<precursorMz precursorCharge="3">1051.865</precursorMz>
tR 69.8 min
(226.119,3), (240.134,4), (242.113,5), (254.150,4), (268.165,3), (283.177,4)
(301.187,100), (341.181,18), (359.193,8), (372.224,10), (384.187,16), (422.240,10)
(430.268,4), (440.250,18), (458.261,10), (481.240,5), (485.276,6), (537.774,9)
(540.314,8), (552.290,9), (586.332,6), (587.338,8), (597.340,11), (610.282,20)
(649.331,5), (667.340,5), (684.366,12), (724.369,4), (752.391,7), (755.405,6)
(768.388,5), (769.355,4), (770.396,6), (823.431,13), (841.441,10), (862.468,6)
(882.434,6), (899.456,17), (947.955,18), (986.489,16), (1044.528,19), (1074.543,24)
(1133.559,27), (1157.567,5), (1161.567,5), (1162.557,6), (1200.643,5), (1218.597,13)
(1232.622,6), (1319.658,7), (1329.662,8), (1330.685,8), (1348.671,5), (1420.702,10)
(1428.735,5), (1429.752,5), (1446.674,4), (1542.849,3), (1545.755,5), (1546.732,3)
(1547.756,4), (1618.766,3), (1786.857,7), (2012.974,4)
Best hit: VTASVPGSAAPEPPGTGASVTSVFSGSASGPAAPGK (prob. 90%)
PTMs: none
Formula: C136H217N37O49
Theoretical neutral mass: 3152.5626 Da
Matched intensity: 60%
Bond coverage: 16 of 35
Source protein: Transcription initiation factor TFIID subunit 5 (Taf5, Q8C092)
Residues: 152-187
Measured neutral mass: 3152.573 Da
Order not fixed by the main ion series: V1-S4, P6-A10, P11-A18, S19-V20, G26-S27, P31-A32, P34-K36
Annotation:
y3	301.187
y4	372.224
y6	540.314
y7	597.340
y8	684.366
y9	755.405
y11	899.456
y12	986.489
y13	1133.559
y14	1232.622
y15	1319.658
y16	1420.702
y31++	1348.671
b4	359.193
b5	458.261
b10	841.441
b18	1547.756
y3-H2O	283.177
y8-NH3	667.340
y11-NH3	882.434
b3-H2O	254.150
b4-H2O	341.181
b5-H2O	440.250
b9-H2O	752.391
b10-H2O	823.431
a5	430.268
int. GPA	226.119
int. AAP	240.134
int. PGS	242.113
int. PGSAA	384.187
int. PGSAAP	481.240

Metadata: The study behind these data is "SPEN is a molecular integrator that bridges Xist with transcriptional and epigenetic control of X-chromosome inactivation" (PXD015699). Species of origin: Mus musculus. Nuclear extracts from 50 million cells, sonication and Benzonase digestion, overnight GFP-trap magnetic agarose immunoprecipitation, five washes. Sample details: material: nuclear extract; extract: GFP-trap immunoprecipitate. The digestion used trypsin. The spectra come from Q Exactive HF-X, and fragmentation was by HCD.